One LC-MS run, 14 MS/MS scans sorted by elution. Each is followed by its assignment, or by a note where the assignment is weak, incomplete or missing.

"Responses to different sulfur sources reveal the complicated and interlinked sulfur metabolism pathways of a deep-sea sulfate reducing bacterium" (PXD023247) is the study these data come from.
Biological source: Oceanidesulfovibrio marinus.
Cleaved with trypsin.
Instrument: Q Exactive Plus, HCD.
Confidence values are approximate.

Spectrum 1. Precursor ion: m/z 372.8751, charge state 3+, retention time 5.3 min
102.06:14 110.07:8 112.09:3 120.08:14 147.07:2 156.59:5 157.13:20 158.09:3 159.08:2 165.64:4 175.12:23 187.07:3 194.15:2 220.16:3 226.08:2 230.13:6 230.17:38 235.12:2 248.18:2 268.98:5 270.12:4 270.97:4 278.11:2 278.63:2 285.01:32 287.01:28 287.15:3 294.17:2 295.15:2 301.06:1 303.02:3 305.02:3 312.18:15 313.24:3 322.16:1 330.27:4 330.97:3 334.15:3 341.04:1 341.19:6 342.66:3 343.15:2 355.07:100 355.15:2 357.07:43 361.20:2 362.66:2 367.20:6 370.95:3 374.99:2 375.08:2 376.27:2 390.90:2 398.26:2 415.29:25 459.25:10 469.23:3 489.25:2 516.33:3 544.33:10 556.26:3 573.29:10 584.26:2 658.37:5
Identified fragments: 175.12 y1 +R, 312.18 y2 +H, 156.59 y2^2, 459.25 y3 +F, 230.13 y3^2, 573.29 y4 +N, 287.15 y4^2, 415.29 b2 +K[+229.1629]G, 544.33 b3 +E, 658.37 b4 +N, 158.09 y1-17, 294.17 y2-18, 295.15 y2-17, 556.26 y4-17, 278.63 y4-17^2, 342.66 y5-18^2, 343.15 y5-17^2, 398.26 b2-17, 330.27 a1, 516.33 a3, 367.20 prec-17^3, 102.06 E immonium, 110.07 H immonium, 112.09 R-17 immonium, 120.08 F immonium, 230.17 tag ion
Assignment: K[+229.1629]GENFHR - moderate, 75%

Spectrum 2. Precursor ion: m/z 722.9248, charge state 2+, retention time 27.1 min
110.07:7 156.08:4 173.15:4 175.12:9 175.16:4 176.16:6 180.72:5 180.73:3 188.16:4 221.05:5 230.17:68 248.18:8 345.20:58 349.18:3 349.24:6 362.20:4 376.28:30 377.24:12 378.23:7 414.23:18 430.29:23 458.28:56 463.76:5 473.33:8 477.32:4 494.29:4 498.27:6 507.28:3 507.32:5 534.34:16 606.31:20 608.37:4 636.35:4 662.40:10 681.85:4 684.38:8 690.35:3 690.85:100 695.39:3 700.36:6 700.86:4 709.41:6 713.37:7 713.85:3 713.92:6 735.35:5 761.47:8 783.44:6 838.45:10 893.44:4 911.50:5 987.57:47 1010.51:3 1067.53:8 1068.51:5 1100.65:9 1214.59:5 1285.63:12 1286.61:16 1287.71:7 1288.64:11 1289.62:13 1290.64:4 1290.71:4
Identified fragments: 376.28 y1 +K[+229.1629], 477.32 y2 +T, 534.34 y3 +G, 662.40 y4 +Q, 761.47 y5 +V, 987.57 y7 +PQ[+0.9840], 494.29 y7^2, 1100.65 y8 +I, 345.20 b1 +[+229.1629]-D, 458.28 b2 +I, 684.38 b4 +PQ[+0.9840], 783.44 b5 +V, 911.50 b6 +Q, 430.29 a2, 713.92 prec-18^2, 230.17 tag ion
Assignment: [+229.1629]-DIPQ[+0.9840]VQGTK[+229.1629] - strong, 95%
Formula: C58[13C]8H111N13[15N]2O20
Cleavages seen: 7 of 8

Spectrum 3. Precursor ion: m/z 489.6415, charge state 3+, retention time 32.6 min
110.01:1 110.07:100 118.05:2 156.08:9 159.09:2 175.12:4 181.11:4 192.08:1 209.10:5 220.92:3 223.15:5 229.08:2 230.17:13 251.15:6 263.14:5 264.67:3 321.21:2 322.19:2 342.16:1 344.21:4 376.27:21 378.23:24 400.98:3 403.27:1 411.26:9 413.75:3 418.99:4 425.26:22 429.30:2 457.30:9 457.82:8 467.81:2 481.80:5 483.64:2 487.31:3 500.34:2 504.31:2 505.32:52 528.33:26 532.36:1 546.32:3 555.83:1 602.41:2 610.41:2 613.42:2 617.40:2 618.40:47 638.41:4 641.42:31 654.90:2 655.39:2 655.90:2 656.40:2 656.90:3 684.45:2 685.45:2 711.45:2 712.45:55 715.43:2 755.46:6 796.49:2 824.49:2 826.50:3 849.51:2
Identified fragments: 376.27 y1 +K[+229.1629], 505.32 y2 +E, 618.40 y3 +L, 755.46 y4 +H, 378.23 y4^2, 826.50 y5 +A, 413.75 y5^2, 344.21 b1 +[+229.1629]-N, 457.30 b2 +L, 528.33 b3 +A, 641.42 b4 +L, 712.45 b5 +A, 849.51 b6 +H, 425.26 b6^2, 481.80 b7^2 +L, 546.32 b8^2 +E, 487.31 y2-18, 429.30 a2, 500.34 a3, 613.42 a4, 483.64 prec-18^3, 181.11 internal-AH-28, 209.10 internal-AH, 223.15 internal-HL-28, 251.15 internal-HL, 322.19 internal-LAH, 110.07 H immonium, 230.17 tag ion
Assignment: [+229.1629]-NLALAHLEK[+229.1629] - very strong, 99%
Formula: C61[13C]8H117N15[15N]2O17
Cleavages seen: 8 of 8

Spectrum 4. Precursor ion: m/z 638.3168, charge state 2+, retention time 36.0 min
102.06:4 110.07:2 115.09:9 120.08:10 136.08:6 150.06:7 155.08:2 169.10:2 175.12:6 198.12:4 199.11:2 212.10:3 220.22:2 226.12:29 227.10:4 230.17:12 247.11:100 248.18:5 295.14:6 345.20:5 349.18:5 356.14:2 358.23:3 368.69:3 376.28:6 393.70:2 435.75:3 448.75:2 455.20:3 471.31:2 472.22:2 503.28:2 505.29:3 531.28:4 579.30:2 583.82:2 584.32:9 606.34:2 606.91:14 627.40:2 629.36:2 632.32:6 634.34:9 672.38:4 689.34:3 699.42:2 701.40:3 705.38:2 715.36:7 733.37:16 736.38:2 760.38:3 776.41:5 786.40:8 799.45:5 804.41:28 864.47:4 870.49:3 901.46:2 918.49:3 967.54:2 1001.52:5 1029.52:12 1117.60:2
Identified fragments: 150.06 y1 +M, 247.11 y2 +P, 472.22 y4 +PQ, 345.20 b1 +[+229.1629]-D, 531.28 b2 +W, 632.32 b3 +T, 733.37 b4 +T, 804.41 b5 +A, 901.46 b6 +P, 1029.52 b7 +Q, 455.20 y4-17, 715.36 b4-18, 786.40 b5-18, 503.28 a2, 705.38 a4, 776.41 a5, 1001.52 a7, 169.10 internal-AP, 198.12 internal-PQ-28, 226.12 internal-PQ, 230.17 tag ion
Assignment: [+229.1629]-DWTTAPQPM - very strong, 99%
Formula: C54[13C]4H87N12[15N]O17S
Cleavages seen: 8 of 8

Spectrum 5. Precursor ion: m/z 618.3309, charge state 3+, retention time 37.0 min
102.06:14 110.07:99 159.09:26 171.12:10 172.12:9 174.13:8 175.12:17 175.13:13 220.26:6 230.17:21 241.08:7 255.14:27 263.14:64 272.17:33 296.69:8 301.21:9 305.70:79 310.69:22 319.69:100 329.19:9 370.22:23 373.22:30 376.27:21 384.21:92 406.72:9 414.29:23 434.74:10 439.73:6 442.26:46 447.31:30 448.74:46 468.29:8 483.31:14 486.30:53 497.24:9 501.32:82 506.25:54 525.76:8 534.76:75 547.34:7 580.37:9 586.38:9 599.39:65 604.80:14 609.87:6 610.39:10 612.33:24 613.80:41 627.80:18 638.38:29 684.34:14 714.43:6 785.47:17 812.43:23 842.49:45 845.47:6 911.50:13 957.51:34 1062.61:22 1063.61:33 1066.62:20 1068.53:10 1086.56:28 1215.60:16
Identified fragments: 175.12 y1 +R, 272.17 y2 +P, 373.22 y3 +T, 486.30 y4 +L, 599.39 y5 +L, 785.47 y6 +W, 842.49 y7 +G, 957.51 y8 +D, 1086.56 y9 +E, 1215.60 y10 +E, 301.21 b1 +[+229.1629]-A, 414.29 b2 +L, 501.32 b3 +S, 638.38 b4 +H, 319.69 b4^2, 384.21 b5^2 +E, 448.74 b6^2 +E, 506.25 b7^2 +D, 534.76 b8^2 +G, 627.80 b9^2 +W, 684.34 b10^2 +L, 255.14 y2-17, 468.29 y4-18, 483.31 b3-18, 310.69 b4-18^2, 439.73 b6-18^2, 497.24 b7-18^2, 525.76 b8-18^2, 610.39 a4, 612.33 prec-18^3, 102.06 E immonium, 110.07 H immonium, 159.09 W immonium, 230.17 tag ion
Assignment: [+229.1629]-ALSHEEDGWLLTPR - very strong, 99%
Formula: C80[13C]4H130N21[15N]O25
Cleavages seen: 13 of 13

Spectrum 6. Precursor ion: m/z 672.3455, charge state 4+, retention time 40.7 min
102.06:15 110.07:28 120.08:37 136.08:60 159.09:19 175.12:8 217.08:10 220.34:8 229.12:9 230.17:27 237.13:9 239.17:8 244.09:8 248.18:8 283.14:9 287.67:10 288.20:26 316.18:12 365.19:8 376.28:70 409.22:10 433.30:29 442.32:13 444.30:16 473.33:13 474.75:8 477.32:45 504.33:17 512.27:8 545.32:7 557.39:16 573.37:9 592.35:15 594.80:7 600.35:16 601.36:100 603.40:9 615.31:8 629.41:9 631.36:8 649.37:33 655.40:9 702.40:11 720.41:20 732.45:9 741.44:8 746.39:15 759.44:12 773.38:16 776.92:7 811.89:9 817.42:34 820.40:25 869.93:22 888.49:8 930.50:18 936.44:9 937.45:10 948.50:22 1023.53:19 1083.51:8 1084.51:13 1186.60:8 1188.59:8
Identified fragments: 376.28 y1 +K[+229.1629], 477.32 y2 +T, 239.17 y2^2, 592.35 y3 +D, 649.37 y4 +G, 720.41 y5 +A, 948.50 y7 +PM, 474.75 y7^2, 444.30 b2 +[+229.1629]-TL, 557.39 b3 +L, 759.44 b5 +DS, 888.49 b6 +E, 1188.59 b9 +GNE, 820.40 b12^2 +WQH, 869.93 b13^2 +V, 287.67 y3-18^2, 631.36 y4-18, 316.18 y4-18^2, 702.40 y5-18, 741.44 b5-18, 811.89 b12-17^2, 217.08 internal-SE, 229.12 internal-LD, 237.13 internal-HV, 244.09 internal-NE, 365.19 internal-QHV, 102.06 E immonium, 110.07 H immonium, 159.09 W immonium, 230.17 tag ion
Assignment: [+229.1629]-TLLDSEGNEWQHVPMAGDTK[+229.1629] - very strong, 99%
Formula: C111[13C]8H186N28[15N]2O38S
Cleavages seen: 12 of 19

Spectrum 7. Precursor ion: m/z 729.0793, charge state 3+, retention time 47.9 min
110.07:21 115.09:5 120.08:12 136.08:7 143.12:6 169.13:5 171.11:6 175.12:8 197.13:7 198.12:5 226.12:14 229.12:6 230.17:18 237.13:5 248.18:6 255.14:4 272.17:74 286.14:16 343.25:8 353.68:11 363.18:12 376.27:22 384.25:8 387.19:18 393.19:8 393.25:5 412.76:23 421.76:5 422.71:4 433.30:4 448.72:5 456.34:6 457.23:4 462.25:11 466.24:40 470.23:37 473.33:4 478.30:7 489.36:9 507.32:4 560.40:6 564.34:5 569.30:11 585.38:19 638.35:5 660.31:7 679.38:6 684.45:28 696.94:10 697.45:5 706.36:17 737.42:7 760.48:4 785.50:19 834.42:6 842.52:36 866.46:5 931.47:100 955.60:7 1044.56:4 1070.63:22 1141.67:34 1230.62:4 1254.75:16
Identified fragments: 175.12 y1 +R, 272.17 y2 +P, 470.23 y4 +S[-18.0106]E, 569.30 y5 +V, 706.36 y6 +H, 353.68 y6^2, 834.42 y7 +Q, 931.47 y8 +P, 466.24 y8^2, 1044.56 y9 +I, 1230.62 y11 +DA, 343.25 b1 +[+229.1629]-L, 456.34 b2 +L, 585.38 b3 +E, 684.45 b4 +V, 785.50 b5 +T, 842.52 b6 +G, 955.60 b7 +I, 1070.63 b8 +D, 1141.67 b9 +A, 1254.75 b10 +I, 255.14 y2-17, 457.23 y8-18^2, 143.12 internal-GI-28, 171.11 internal-GI, 198.12 internal-PQ-28, 226.12 internal-PQ, 229.12 internal-EV, 237.13 internal-HV, 286.14 internal-GID, 363.18 internal-PQH, 387.19 internal-EVTG, 462.25 internal-PQHV, 660.31 internal-PQHVS[-18.0106]E, 110.07 H immonium, 230.17 tag ion
Assignment: [+229.1629]-LLEVTGIDAIPQHVS[-18.0106]EPR - weak, 55% or [+229.1629]-LLEVTGIDAIPQHVSE[-18.0106]PR - very weak, 35%

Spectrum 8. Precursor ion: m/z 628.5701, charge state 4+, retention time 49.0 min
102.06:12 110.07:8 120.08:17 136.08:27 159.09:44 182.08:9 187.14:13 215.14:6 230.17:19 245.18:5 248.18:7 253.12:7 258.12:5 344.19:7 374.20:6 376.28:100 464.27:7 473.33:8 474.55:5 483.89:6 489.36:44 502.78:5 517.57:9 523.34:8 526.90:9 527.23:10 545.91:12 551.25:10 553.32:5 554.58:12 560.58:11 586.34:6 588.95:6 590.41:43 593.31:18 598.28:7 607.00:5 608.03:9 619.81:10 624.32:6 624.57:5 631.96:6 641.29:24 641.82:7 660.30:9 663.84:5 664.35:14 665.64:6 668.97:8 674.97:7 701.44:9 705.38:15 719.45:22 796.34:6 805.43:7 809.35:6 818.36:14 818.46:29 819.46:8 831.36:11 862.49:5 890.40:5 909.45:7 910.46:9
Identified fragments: 376.28 y1 +K[+229.1629], 489.36 y2 +L, 245.18 y2^2, 590.41 y3 +T, 719.45 y4 +E, 663.84 y9^2, 464.27 b2 +[+229.1629]-AY, 593.31 b3 +E, 664.35 b4 +A, 909.45 b7 +TGS, 701.44 y4-18, 624.32 prec-17^4, 102.06 E immonium, 136.08 Y immonium, 230.17 tag ion, 624.57 prec-17^4 iso1
Assignment: [+229.1629]-AYEATGSYLPEETLETLK[+229.1629] + a calcium ion in place of two protons (+37.947 Da) (site open) - strong, 90%

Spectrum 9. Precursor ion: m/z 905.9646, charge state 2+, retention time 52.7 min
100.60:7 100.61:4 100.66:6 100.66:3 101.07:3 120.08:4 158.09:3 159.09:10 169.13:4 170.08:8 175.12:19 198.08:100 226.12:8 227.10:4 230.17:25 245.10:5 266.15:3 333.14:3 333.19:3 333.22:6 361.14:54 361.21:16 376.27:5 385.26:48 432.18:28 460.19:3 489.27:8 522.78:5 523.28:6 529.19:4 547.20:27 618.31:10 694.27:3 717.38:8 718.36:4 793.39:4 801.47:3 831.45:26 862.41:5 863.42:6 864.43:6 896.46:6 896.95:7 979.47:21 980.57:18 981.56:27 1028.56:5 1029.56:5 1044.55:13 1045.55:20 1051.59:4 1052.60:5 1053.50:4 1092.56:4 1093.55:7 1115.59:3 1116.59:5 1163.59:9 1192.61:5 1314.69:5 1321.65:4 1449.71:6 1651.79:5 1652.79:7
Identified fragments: 175.12 y1 +R, 333.19 y3 +TG, 718.36 y6 +AWQ, 831.45 y7 +L, 1093.55 y9 +FD, 1192.61 y10 +V, 1321.65 y11 +E, 1449.71 y12 +Q, 361.21 b1 +[+229.1629]-M, 489.27 b2 +Q, 618.31 b3 +E, 717.38 b4 +V, 979.47 b6 +FD, 1092.56 b7 +L, 1163.59 b8 +A, 158.09 y1-17, 333.22 a1, 896.46 prec-18^2, 896.95 prec-17^2, 101.07 Q immonium, 120.08 F immonium, 159.09 W immonium, 230.17 tag ion
Assignment: [+229.1629]-MQEVFDLAWQTGR isolated at M+1 - very strong, 99%
Formula: C78[13C]4H125N20[15N]O23S
Cleavages seen: 9 of 12

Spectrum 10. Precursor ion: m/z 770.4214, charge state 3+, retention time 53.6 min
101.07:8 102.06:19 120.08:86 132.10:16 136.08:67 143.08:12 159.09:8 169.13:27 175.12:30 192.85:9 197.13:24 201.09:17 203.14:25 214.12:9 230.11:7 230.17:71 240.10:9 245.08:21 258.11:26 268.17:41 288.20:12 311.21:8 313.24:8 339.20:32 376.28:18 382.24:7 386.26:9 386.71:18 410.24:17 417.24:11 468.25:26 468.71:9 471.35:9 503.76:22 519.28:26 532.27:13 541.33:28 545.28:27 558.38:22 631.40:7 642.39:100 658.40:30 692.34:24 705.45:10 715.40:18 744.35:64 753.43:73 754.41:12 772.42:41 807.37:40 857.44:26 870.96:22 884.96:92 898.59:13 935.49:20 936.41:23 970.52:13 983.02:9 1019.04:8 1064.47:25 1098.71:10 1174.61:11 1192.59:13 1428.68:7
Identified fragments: 132.10 y1 +L, 203.14 y2 +A, 541.33 y6, 898.59 y7 +K[+229.1629], 1098.71 y9 +SL, 545.28 b3 +[+229.1629]-EGE, 692.34 b4 +F, 807.37 b5 +D, 936.41 b6 +E, 1064.47 b7 +Q, 884.96 b11^2, 983.02 b13^2 +PV, 214.12 internal-AAA, 268.17 internal-PVA, 339.20 internal-PVAA, 410.24 internal-PVAAA, 558.38 internal-SLK[+229.1629], 705.45 internal-FSLK[+229.1629], 101.07 Q immonium, 102.06 E immonium, 120.08 F immonium, 230.17 tag ion
Assignment: [+229.1629]-EGEFDEQFSLK[+229.1629]PVAAAL - very strong, 99%
Formula: C100[13C]8H167N21[15N]2O32
Cleavages seen: 11 of 16

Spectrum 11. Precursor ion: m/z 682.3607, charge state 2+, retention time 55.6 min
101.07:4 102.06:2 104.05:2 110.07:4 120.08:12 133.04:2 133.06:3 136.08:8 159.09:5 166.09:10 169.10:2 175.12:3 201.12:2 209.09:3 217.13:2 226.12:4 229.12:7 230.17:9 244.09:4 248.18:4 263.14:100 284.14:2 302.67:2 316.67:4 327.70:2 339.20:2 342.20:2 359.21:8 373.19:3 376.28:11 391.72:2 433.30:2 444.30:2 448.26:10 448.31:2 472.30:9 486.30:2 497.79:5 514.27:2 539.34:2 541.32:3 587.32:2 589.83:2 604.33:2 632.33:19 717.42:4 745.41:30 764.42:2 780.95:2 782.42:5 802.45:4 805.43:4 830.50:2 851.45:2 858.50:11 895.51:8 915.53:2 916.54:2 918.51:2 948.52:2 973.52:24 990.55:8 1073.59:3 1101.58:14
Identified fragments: 166.09 y1 +F, 263.14 y2 +P, 359.21 b1 +[+229.1629]-E, 472.30 b2 +I, 632.33 b3 +C[+57.0215], 745.41 b4 +L, 858.50 b5 +L, 973.52 b6 +D, 1101.58 b7 +Q, 373.19 y3-18, 444.30 a2, 604.33 a3, 717.42 a4, 830.50 a5, 1073.59 a7, 201.12 internal-LD-28, 226.12 internal-QP, 229.12 internal-LD, 244.09 internal-DQ, 342.20 internal-LLD, 101.07 Q immonium, 102.06 E immonium, 120.08 F immonium, 133.04 C(cam) immonium, 230.17 tag ion
Assignment: [+229.1629]-EIC[+57.0215]LLDQPF - very strong, 99%
Formula: C59[13C]4H99N12[15N]O18S
Cleavages seen: 8 of 8

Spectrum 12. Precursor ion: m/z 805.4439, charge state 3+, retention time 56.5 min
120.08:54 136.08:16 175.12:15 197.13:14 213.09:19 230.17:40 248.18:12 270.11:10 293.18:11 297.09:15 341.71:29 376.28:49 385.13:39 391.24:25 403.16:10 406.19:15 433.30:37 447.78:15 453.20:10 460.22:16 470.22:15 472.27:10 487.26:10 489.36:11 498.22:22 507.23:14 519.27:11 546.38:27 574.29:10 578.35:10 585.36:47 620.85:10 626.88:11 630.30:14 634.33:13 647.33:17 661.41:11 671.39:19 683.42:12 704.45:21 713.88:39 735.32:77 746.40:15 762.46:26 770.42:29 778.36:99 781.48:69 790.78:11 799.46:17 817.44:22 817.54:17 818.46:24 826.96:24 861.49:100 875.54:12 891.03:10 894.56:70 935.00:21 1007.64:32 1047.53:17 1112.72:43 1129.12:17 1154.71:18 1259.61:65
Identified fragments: 175.12 y1 +R, 406.19 y3 +C[+57.0215]A, 519.27 y4 +I, 647.33 y5 +Q, 746.40 y6 +V, 817.44 y7 +A, 1047.53 y9 +TE, 1259.61 y11 +PD, 630.30 y11^2, 472.27 b2 +[+229.1629]-QN, 585.36 b3 +L, 781.48 b5 +PV, 894.56 b6 +L, 1007.64 b7 +L, 1154.71 b8 +F, 120.08 F immonium, 230.17 tag ion
Assignment: [+229.1629]-QNLPVLLFPDTEAVQIC[+57.0215]AR isolated at M+1 - very strong, 99%
Formula: C105[13C]4H178N27[15N]O31S
Cleavages seen: 13 of 18

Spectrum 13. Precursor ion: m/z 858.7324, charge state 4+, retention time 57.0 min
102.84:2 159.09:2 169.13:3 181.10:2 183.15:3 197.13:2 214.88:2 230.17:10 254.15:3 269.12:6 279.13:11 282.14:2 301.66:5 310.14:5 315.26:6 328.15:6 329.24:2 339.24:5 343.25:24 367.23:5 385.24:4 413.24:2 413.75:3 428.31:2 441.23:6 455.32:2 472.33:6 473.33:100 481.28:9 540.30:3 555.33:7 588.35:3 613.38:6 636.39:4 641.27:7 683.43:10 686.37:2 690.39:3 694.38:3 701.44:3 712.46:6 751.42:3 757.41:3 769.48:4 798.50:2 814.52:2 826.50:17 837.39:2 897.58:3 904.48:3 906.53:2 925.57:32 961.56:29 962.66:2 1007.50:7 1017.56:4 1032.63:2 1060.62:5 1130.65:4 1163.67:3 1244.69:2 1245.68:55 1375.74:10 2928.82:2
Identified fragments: 279.13 y2 +PY, 636.39 y3 +K[+229.1629], 751.42 y4 +D, 961.56 y6 +PL, 481.28 y6^2, 1060.62 y7 +V, 329.24 b1 +[+229.1629]-V, 428.31 b2 +V, 613.38 b4 +AN, 712.46 b5 +V, 769.48 b6 +G, 826.50 b7 +G, 925.57 b8 +V, 798.50 a7, 897.58 a8, 254.15 internal-GVP, 269.12 internal-PGN, 310.14 internal-PTE-18, 328.15 internal-PTE, 367.23 internal-PVGL, 441.23 internal-LPTE, 540.30 internal-PTEIV, 641.27 internal-PGNWGE, 683.43 internal-PLDK[+229.1629], 159.09 W immonium, 230.17 tag ion
Assignment: [+229.1629]-VVANVGGVPGNWGEPVGLPTEIVPLDK[+229.1629]PY - strong, 90%
Formula: C154[13C]8H253N35[15N]2O44
Cleavages seen: 12 of 28

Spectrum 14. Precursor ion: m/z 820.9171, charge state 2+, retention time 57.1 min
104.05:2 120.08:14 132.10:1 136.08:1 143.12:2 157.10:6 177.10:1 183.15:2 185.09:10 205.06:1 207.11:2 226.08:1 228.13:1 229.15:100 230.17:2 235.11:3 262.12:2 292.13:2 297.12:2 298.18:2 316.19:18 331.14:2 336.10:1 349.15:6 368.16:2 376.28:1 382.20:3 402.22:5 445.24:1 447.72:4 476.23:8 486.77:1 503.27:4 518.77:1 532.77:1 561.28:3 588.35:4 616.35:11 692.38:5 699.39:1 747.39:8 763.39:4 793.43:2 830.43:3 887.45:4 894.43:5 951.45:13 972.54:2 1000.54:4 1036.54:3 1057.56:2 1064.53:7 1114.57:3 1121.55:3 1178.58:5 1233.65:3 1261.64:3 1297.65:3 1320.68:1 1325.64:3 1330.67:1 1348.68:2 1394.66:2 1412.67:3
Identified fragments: 132.10 y1 +L, 229.15 y2 +P, 316.19 y3 +S, 402.22 b2 +[+229.1629]-GD, 503.27 b3 +T, 616.35 b4 +I, 763.39 b5 +M[+15.9949], 894.43 b6 +M, 951.45 b7 +G, 1064.53 b8 +I, 1121.55 b9 +G, 1178.58 b10 +G, 1325.64 b11 +F, 1412.67 b12 +S, 298.18 y3-18, 445.24 y4-18, 699.39 b5-64, 830.43 b6-64, 887.45 b7-64, 1000.54 b8-64, 1057.56 b9-64, 1114.57 b10-64, 1261.64 b11-64, 1348.68 b12-64, 1394.66 b12-18, 588.35 a4, 1036.54 a8, 1297.65 a11, 157.10 internal-SP-28, 185.09 internal-SP, 207.11 internal-FS-28, 228.13 internal-GIG, 235.11 internal-FS, 262.12 internal-GGF, 292.13 internal-GFS, 336.10 internal-M[+15.9949]MG, 349.15 internal-GGFS, 104.05 M immonium, 120.08 F immonium, 230.17 tag ion
Assignment: [+229.1629]-GDTIM[+15.9949]MGIGGFSPL - very strong, 99%
Formula: C69[13C]4H118N15[15N]O22S2
Cleavages seen: 12 of 13